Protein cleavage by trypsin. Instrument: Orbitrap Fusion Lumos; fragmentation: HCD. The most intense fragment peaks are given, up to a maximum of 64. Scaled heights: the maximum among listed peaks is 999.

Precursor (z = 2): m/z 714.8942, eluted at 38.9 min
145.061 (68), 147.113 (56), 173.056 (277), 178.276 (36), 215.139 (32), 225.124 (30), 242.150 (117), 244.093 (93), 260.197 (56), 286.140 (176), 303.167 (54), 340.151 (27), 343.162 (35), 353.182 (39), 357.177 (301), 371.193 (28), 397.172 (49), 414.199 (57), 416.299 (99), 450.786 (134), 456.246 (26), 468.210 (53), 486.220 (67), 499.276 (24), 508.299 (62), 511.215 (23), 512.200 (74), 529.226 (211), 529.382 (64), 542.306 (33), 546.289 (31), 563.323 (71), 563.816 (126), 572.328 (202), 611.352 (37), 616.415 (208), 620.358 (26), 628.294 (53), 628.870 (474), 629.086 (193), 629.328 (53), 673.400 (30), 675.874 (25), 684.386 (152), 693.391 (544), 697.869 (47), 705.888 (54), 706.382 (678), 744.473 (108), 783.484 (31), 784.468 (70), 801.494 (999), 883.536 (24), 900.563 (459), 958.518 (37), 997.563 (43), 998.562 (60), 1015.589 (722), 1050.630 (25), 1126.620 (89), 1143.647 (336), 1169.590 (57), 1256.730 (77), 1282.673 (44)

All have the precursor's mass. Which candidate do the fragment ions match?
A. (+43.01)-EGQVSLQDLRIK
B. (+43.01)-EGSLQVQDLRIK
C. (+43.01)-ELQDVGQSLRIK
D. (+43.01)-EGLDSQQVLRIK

C, sequence (+43.01)-ELQDVGQSLRIK.

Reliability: fairly high
Fragment matches: 801.494 (y7); 1015.589 (y9); 706.382 (precursor-NH3++); 628.870 (y11++); 900.563 (y8); 1143.647 (y10); 357.177 (internal LQD); 173.056 (b1); 529.226 (b4); 616.415 (y5); 572.328 (y10++); 286.140 (b2); 450.786 (y8++); 563.816 (y10-NH3++); 242.150 (internal LQ); 744.473 (y6); 416.299 (y3); 244.093 (internal QD); 1126.620 (y10-NH3); 1256.730 (y11); 512.200 (b4-NH3); 563.323 (y10-H2O++); 784.468 (y7-NH3); 145.061 (a1); 529.382 (y4); 508.299 (y9++); 998.562 (y9-NH3); 414.199 (b3); 1169.590 (b10); 260.197 (y2); 147.113 (y1); 705.888 (precursor-H2O++); 628.294 (b5); 397.172 (b3-NH3); 1282.673 (b11); 343.162 (internal QDV); 783.484 (y7-H2O); 620.358 (y11-NH3++); 456.246 (internal LQDV); 883.536 (y8-NH3); 511.215 (b4-H2O)